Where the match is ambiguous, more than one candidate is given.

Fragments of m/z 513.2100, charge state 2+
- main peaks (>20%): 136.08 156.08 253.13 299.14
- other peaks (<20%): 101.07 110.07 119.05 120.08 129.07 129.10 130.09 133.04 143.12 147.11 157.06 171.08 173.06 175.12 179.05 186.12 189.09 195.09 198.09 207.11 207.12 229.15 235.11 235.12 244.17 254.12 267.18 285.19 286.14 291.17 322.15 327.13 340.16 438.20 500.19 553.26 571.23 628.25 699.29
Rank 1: YYAGAC(+57.02)SPH
Probability: 99%
Modified residues: carbamidomethylation on C6
Precursor mass error: -1.8 ppm
Protein's organism: Rattus norvegicus
Specificity: one end was not made by the enzyme
Order taken from the database: none
Peak labels:
101.07 → internal AG-CO
110.07 → immonium H
129.07 → internal AG
133.04 → immonium C(cam)
136.08 → immonium Y
156.08 → y1
207.11 → internal YA-CO
235.11 → internal YA
235.12 → y2-H2O
253.13 → y2
299.14 → a2
322.15 → y3-H2O
327.13 → b2
340.16 → y3
500.19 → y4
571.23 → y5
628.25 → y6
699.29 → y7

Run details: The biological source of the sample is Rattus norvegicus. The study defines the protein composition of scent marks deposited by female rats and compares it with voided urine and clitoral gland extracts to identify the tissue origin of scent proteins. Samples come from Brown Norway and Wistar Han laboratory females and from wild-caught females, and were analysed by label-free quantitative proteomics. Conditions of this sample: method: nanoLC-MS/MS, data-dependent acquisition, label-free. The proteins had been digested by trypsin.